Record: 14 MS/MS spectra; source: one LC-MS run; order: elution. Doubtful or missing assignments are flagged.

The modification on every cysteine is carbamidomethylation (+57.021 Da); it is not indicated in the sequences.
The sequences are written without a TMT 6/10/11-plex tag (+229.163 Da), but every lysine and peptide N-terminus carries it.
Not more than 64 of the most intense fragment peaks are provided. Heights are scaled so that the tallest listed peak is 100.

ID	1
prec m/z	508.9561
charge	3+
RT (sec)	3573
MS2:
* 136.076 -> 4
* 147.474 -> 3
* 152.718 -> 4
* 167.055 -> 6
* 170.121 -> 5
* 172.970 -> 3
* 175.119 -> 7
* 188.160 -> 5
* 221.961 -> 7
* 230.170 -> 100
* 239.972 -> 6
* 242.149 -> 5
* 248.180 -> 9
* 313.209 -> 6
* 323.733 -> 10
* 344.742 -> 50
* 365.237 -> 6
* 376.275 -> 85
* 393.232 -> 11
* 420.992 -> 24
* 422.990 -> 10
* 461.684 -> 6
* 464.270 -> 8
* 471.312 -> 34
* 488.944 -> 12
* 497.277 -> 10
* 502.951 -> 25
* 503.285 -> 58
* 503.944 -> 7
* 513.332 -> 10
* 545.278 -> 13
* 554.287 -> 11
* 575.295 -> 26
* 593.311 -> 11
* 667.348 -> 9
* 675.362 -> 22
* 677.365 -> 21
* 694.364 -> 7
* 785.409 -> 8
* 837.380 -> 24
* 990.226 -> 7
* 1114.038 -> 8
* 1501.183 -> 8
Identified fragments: {"376.28": "y1+ +K", "344.74": "y3++ +RR", "393.23": "b1+ +Y", "464.27": "b2+ +A", "593.31": "b3+ +E", "837.38": "b5+ +ED", "575.30": "b7++ +RR", "365.24": "a1+", "502.95": "precursor-H2O+++", "313.21": "int. RR", "136.08": "imm Y", "230.17": "intact tag"}
Likeliest peptide: YAEEDRRK
Match confidence: possible
Next best: nothing close

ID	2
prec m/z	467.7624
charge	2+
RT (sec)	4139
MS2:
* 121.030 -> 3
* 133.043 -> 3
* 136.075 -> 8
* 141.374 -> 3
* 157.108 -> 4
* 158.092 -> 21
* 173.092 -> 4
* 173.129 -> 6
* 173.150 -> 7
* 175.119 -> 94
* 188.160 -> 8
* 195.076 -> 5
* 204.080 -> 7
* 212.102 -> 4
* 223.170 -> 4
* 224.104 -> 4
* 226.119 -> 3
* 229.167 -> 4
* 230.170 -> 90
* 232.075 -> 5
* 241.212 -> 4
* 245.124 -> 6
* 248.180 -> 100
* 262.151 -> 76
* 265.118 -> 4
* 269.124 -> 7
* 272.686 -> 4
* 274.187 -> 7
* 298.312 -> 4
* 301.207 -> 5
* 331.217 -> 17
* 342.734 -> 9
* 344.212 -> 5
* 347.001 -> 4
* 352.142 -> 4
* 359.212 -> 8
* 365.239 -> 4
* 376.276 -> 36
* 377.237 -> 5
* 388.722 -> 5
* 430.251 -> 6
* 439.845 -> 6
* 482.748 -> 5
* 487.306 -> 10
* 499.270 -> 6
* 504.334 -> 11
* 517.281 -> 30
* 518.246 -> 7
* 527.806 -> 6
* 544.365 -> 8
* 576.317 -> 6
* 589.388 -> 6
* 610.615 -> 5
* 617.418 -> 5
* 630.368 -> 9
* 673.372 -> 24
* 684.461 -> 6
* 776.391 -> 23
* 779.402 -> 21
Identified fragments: no assignments
Likeliest peptide: no reliable match

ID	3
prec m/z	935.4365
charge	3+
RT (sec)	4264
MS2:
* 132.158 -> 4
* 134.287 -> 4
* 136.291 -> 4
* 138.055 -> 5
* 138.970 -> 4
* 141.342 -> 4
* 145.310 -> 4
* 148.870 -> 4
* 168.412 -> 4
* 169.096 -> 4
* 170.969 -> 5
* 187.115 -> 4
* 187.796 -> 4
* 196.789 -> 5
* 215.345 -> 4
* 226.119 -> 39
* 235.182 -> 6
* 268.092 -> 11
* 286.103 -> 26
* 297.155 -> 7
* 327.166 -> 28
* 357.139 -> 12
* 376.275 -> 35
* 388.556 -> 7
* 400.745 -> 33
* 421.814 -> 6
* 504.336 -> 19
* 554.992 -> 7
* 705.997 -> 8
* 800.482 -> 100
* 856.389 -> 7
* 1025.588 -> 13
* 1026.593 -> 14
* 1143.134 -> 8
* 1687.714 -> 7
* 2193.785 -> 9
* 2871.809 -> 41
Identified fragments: no assignments
Likeliest peptide: unknown

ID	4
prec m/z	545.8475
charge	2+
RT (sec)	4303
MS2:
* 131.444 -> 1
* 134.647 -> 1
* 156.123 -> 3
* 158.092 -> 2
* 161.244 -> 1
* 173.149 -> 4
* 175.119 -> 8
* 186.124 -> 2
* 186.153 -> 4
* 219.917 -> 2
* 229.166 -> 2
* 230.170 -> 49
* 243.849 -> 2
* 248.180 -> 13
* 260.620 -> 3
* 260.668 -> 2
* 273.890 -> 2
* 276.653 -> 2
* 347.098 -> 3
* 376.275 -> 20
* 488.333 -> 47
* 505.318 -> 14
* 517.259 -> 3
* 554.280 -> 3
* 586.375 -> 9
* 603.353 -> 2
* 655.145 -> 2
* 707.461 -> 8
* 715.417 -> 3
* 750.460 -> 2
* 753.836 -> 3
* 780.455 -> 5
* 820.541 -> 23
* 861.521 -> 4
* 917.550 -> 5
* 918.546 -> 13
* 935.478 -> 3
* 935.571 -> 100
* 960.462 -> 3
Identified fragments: no assignments
Likeliest peptide: unassigned

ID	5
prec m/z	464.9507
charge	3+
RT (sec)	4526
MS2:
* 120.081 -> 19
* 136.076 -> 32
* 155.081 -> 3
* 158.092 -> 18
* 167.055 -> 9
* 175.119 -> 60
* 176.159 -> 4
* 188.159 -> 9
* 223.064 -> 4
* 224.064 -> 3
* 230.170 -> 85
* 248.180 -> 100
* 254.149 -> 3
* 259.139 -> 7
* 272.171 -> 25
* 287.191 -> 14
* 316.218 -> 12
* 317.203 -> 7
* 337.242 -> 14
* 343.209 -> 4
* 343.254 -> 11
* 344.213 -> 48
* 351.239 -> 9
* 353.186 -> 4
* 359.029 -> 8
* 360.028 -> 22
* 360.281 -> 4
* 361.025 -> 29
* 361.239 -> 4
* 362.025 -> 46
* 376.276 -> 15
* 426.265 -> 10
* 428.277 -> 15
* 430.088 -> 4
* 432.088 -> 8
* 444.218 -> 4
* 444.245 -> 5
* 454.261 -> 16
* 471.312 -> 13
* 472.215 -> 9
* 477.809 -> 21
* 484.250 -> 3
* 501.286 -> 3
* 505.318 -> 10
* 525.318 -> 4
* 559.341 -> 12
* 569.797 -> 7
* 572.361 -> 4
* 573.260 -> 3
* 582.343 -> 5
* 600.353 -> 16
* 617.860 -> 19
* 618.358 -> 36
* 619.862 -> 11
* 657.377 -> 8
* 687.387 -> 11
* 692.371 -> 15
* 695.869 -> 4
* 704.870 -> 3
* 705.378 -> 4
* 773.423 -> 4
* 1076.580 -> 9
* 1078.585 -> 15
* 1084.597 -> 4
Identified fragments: {"175.12": "y1+ +R", "692.37": "y6+", "525.32": "y7++ +K", "344.21": "b1+ +N", "351.24": "b2++ +K", "428.28": "b4++ +PG", "477.81": "b5++ +V", "559.34": "b6++ +Y", "158.09": "y1-NH3+", "259.14": "y2-NH3+", "316.22": "a1+", "254.15": "int. PGV", "136.08": "imm Y", "230.17": "intact tag"}
Likeliest peptide: NKPGVYTR
Match confidence: probable
Next best: nothing close
Order not fixed by the main ion series: P3-G4

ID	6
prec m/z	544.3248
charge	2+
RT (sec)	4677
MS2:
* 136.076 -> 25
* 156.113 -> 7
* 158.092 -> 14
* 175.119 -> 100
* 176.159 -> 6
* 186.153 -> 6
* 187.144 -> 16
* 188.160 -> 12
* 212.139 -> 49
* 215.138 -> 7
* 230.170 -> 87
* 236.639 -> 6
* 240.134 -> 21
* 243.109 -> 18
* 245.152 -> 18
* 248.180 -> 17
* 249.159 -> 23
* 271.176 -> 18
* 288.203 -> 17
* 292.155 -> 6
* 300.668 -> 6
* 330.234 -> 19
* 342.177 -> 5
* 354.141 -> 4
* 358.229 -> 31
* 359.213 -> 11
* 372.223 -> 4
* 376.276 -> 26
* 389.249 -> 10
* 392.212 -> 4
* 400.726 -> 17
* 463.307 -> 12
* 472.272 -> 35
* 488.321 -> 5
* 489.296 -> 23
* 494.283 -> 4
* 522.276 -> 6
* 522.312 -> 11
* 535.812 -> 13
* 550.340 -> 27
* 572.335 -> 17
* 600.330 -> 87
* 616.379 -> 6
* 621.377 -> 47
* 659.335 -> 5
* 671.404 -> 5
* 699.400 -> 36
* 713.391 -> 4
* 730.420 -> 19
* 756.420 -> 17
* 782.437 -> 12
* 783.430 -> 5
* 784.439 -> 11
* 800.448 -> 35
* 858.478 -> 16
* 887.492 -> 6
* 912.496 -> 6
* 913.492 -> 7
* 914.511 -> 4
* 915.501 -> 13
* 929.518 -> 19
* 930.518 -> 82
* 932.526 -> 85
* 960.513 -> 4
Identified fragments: {"175.12": "y1+ +R", "288.20": "y2+ +L", "389.25": "y3+ +T", "488.32": "y4+ +V", "730.42": "y6+ +QN", "358.23": "b2+ +AG", "600.33": "b4+ +QN", "699.40": "b5+ +V", "800.45": "b6+ +T", "158.09": "y1-NH3+", "271.18": "y2-NH3+", "372.22": "y3-NH3+", "713.39": "y6-NH3+", "782.44": "b6-H2O+", "330.23": "a2+", "572.34": "a4+", "671.40": "a5+", "535.81": "precursor-NH3++", "342.18": "int. QNV", "230.17": "intact tag"}
Likeliest peptide: AGQNVTLR
Match confidence: possible
Next best: AGNQVTLR (unlikely)
Two adjacent residues could be the other way round.

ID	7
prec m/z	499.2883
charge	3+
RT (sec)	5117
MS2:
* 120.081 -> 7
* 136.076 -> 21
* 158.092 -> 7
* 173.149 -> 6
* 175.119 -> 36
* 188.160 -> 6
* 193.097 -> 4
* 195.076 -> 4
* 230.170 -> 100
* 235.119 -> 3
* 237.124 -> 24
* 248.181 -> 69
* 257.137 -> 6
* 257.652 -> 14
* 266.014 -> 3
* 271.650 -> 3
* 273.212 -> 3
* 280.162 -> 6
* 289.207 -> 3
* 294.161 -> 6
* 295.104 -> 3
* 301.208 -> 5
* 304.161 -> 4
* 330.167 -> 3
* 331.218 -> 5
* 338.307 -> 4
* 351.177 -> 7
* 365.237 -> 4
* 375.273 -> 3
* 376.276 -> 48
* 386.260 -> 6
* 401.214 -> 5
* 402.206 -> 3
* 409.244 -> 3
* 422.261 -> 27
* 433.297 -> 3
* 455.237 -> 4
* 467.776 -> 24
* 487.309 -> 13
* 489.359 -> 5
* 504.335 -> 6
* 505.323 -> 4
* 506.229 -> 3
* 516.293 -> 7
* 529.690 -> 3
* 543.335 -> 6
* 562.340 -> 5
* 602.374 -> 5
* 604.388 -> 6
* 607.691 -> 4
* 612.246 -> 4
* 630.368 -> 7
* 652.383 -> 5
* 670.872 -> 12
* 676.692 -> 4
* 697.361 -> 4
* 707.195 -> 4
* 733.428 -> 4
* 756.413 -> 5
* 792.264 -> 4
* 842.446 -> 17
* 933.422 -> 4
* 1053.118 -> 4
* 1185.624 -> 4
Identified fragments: no assignments
Likeliest peptide: not identified

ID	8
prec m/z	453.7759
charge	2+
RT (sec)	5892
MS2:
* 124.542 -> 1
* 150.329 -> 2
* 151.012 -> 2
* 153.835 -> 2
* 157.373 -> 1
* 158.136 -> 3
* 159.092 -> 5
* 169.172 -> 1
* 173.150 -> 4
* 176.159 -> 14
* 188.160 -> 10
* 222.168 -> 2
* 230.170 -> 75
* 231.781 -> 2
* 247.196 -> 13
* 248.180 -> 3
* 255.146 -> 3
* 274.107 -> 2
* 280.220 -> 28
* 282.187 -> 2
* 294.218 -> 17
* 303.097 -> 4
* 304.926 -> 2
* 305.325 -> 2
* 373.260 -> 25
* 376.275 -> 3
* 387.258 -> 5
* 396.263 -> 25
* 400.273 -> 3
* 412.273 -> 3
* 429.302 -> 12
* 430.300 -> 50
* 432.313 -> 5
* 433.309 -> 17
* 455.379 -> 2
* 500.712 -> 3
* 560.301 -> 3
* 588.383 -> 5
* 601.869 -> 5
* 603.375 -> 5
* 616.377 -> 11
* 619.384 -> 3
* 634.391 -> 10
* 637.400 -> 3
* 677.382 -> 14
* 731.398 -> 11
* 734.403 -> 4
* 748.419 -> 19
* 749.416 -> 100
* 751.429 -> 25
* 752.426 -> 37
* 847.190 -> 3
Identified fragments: no assignments
Likeliest peptide: not identified

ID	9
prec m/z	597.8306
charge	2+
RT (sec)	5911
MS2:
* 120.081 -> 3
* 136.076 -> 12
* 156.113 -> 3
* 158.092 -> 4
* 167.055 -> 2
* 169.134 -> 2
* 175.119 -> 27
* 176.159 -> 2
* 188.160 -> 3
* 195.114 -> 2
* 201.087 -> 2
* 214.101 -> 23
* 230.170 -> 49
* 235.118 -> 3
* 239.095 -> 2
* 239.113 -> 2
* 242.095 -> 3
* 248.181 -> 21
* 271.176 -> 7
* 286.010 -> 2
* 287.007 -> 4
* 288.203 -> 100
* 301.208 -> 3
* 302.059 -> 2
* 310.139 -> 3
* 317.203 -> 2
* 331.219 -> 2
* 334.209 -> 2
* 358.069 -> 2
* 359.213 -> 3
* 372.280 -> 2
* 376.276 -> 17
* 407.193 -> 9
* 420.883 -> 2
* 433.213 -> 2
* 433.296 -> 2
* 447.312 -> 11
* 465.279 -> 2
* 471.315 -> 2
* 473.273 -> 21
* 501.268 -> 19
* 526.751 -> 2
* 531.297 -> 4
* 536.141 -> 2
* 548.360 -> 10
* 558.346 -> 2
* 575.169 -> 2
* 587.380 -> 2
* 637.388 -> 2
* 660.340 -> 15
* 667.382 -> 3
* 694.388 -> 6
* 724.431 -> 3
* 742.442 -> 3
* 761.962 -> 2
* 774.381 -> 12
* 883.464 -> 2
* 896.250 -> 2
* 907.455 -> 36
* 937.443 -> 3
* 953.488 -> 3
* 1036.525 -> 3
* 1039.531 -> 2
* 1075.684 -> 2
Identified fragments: no assignments
Likeliest peptide: no peptide assigned
Part of the spectrum fits: ETAENYLGHTAK/3 at m/z 597.99, with y1+ 376.28, y2+ 447.31, b3+ 531.30, y3+ 548.36, b4+ 660.34, y5+ 742.44, b5+ 774.38, b6+ 937.44

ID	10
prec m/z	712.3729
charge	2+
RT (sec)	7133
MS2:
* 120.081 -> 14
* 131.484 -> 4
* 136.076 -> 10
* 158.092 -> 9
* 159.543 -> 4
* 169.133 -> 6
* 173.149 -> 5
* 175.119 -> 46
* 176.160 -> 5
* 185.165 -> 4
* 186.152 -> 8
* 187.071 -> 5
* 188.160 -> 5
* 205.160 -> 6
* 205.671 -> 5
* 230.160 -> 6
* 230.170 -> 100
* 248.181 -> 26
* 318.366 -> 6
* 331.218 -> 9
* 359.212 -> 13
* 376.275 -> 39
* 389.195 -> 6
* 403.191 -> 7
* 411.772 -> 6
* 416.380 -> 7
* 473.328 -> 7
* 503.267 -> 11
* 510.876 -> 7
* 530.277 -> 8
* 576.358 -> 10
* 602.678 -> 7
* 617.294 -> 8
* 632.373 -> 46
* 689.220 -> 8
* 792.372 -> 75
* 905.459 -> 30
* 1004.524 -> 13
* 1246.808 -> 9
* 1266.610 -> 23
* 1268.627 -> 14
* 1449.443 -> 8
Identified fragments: {"175.12": "y1+ +R", "632.37": "y6+", "359.21": "b1+ +E", "530.28": "b3+ +GN", "792.37": "b5+ +FD", "905.46": "b6+ +I", "1004.52": "b7+ +V", "158.09": "y1-NH3+", "403.19": "y4-NH3+", "331.22": "a1+", "120.08": "imm F", "230.17": "intact tag"}
Likeliest peptide: EGNFDIVSGTR
Match confidence: probable
Next best: nothing close
Order not fixed by the main ion series: G2-N3, F4-D5, S8-T10

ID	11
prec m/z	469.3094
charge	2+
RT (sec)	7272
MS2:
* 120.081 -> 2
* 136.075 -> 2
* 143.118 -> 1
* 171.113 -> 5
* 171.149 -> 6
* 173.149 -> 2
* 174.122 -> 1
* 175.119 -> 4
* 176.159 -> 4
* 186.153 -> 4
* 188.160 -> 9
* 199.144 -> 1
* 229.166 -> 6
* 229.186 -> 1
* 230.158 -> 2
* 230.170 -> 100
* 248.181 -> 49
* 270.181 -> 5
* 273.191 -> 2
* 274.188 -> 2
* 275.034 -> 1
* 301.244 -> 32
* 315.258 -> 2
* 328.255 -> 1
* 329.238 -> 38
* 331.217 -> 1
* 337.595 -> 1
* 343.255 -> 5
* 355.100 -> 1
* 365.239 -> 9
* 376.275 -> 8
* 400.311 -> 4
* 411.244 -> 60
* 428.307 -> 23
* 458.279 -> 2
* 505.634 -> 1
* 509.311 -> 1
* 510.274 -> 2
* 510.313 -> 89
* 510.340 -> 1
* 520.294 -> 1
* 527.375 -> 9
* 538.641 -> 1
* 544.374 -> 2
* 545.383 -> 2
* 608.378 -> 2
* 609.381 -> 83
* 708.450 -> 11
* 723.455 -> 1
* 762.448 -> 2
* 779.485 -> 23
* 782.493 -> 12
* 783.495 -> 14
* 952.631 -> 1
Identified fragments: no assignments
Likeliest peptide: unassigned

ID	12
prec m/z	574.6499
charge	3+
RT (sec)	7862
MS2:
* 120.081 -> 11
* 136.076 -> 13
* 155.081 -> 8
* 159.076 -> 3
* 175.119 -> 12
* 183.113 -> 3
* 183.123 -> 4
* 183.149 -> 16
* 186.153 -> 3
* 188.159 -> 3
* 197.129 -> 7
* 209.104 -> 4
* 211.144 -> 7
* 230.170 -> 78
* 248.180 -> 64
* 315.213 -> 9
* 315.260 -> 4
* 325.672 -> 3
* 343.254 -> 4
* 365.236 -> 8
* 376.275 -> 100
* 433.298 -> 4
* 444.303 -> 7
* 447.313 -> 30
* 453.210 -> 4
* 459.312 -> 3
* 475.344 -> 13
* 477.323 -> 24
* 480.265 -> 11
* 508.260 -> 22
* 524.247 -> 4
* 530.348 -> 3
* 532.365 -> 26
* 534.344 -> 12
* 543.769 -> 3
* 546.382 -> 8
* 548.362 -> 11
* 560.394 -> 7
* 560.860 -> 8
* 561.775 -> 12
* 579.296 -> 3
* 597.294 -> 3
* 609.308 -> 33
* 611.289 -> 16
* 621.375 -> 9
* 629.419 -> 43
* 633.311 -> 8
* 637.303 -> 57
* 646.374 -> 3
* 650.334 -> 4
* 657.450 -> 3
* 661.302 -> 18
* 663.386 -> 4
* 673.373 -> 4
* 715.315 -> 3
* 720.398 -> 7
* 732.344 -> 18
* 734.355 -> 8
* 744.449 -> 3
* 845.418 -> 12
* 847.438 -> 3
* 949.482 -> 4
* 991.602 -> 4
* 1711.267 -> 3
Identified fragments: no assignments
Likeliest peptide: no reliable match

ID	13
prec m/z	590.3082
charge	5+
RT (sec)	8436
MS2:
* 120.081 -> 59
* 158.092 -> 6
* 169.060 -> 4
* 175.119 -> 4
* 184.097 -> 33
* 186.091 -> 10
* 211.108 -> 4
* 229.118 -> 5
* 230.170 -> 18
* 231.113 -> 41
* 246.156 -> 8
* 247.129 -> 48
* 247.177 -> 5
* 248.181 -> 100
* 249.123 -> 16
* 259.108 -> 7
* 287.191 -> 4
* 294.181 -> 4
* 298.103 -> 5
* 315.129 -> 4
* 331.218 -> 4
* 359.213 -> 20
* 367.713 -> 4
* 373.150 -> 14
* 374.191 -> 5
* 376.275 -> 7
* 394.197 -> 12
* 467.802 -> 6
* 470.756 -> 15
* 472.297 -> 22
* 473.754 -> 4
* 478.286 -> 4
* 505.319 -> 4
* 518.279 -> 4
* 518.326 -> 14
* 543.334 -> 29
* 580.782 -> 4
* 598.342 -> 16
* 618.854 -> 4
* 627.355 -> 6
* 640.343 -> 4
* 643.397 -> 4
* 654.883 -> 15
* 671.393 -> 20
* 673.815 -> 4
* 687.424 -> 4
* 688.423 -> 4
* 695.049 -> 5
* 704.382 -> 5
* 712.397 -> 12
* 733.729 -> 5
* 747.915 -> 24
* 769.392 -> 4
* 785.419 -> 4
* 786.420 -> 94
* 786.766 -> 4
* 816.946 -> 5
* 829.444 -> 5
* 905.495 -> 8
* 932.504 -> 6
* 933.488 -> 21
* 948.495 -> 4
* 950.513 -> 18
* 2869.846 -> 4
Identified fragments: no assignments
Likeliest peptide: unassigned

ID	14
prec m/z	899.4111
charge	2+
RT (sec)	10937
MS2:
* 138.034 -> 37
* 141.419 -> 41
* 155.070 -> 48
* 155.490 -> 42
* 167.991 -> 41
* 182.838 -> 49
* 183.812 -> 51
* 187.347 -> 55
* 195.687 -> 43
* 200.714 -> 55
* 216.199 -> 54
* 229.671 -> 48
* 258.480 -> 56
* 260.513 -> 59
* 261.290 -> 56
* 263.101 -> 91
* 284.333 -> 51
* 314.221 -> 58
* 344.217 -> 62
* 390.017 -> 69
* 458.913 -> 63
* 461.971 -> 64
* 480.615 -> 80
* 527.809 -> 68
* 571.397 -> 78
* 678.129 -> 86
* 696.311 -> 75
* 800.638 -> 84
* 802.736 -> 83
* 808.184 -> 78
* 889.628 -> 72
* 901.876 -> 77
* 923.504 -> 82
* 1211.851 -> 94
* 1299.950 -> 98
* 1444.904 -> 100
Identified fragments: no assignments
Likeliest peptide: not identified

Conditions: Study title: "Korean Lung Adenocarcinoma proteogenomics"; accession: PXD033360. The sample is from Homo sapiens. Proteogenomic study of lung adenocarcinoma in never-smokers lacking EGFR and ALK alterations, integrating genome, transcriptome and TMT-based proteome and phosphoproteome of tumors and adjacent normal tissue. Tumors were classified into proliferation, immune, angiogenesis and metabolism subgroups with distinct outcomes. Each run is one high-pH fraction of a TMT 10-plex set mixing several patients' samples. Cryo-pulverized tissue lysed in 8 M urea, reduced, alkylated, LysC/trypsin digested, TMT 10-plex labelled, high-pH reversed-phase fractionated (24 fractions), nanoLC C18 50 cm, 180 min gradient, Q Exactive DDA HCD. Sample conditions: material: lung tissue; clinical group: never-smoker lung adenocarcinoma without EGFR or ALK alteration; extract: tryptic peptides, high-pH reversed-phase fraction, global proteome; fraction: 6. Digestion protease: trypsin. Spectra were acquired by HCD fragmentation; the instrument was Q Exactive.